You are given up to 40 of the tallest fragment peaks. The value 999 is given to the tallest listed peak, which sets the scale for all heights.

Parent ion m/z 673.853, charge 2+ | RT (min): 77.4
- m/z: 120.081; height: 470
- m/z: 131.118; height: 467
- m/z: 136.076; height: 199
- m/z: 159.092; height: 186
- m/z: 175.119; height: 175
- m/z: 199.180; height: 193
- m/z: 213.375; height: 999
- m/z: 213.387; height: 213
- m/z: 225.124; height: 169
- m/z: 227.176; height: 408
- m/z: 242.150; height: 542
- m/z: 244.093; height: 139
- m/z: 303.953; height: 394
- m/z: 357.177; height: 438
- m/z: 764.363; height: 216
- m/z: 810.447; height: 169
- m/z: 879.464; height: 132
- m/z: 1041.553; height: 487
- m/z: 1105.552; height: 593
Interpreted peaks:
  175.119 y1+
  764.363 y6+
  1105.552 y9+
  242.150 b2+
  357.177 b3+
  1041.553 y9-CH4SO+
  225.124 b2-NH3+
Sequences that fit:
1. LQDIIM(ox)ALEER [strong]
Modified residues: oxidation on M6
Elemental formula: C57H99N15O20S
Explained intensity: 40%
Backbone bonds with an ion: 4 of 10
Protein: Inositol 1,4,5-trisphosphate-gated calcium channel ITPR3 (Itpr3, P70227)
Protein's organism: Mus musculus
Measured neutral mass: 1345.691 Da
Order not fixed by the main ion series: L1-Q2, M6-E10

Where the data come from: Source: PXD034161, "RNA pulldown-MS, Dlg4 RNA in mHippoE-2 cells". In terms of species, the sample is from Mus musculus. The sample: strain: mHippoE-2; material: hippocampal cell line lysate; extract: RNA pulldown, streptavidin-agarose, biotin elution. Proteins were cut into peptides with trypsin. The peptides were measured on Q Exactive HF.